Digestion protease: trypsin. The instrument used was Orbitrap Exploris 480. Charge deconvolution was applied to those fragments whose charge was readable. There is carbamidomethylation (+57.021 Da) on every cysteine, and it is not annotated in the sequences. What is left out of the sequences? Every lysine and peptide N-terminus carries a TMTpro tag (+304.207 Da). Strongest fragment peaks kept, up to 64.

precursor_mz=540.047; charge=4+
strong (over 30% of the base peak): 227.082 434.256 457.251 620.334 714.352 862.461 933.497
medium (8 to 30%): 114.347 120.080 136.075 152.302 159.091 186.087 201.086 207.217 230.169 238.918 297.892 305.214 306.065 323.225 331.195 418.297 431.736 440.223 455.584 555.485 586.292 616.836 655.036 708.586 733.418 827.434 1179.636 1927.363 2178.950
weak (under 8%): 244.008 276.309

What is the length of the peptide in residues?
Number of residues: 17.

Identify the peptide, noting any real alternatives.
EWLEALQGVIGAEGPQR (very high, 99%)

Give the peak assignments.
159.091 imm(W)
186.087 internal QG
201.086 internal EA
305.214 whole tag
434.256 b1
440.223 y4-NH3
457.251 y4
586.292 y5
620.334 b2
714.352 y7
733.418 b3
827.434 y8
862.461 b4
933.497 b5

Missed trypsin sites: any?
No.

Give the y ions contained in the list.
y4, y5, y7 and y8.

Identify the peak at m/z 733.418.
m/z 733.418 corresponds to b3, i.e. the first 3 residues (EWL), charge 1+.